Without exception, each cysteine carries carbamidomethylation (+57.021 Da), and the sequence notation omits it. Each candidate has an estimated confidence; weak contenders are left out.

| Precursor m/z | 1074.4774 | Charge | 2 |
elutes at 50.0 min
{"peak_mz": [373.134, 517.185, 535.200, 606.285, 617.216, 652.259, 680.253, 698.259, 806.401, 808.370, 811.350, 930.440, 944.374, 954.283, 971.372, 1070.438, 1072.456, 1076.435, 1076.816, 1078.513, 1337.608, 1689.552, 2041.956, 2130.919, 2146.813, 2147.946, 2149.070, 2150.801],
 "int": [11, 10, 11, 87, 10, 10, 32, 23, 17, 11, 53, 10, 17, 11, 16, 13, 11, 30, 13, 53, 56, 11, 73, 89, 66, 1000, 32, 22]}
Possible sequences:
#1 SSDSGTYLCVGTNSIGSSEAR (prob. 90%)
Elemental formula: C85H138N26O37S | Calculated mass: 2146.9437 Da | Precursor error: -1.6 ppm | Intensity explained: 76% | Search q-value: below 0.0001 | Neutral mass: 2146.940 Da | Order not fixed by the main ion series: S1-T6, G11-N13, S14-I15, G16-R21
Peak labels: {"b6-H2O": 517.185, "b6": 535.200, "y6": 606.285, "b7-H2O": 680.253, "b7": 698.259, "y8": 806.401, "b8": 811.350, "b9": 971.372, "b10": 1070.438, "y11": 1078.513, "y13": 1337.608, "prec": 2147.946}

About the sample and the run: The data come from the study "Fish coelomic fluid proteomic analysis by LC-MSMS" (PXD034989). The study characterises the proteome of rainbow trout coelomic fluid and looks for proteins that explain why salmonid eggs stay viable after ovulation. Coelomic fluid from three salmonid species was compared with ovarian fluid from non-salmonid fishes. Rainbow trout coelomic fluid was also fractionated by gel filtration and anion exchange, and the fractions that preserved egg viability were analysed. Digested with trypsin. The instrument used was timsTOF Pro.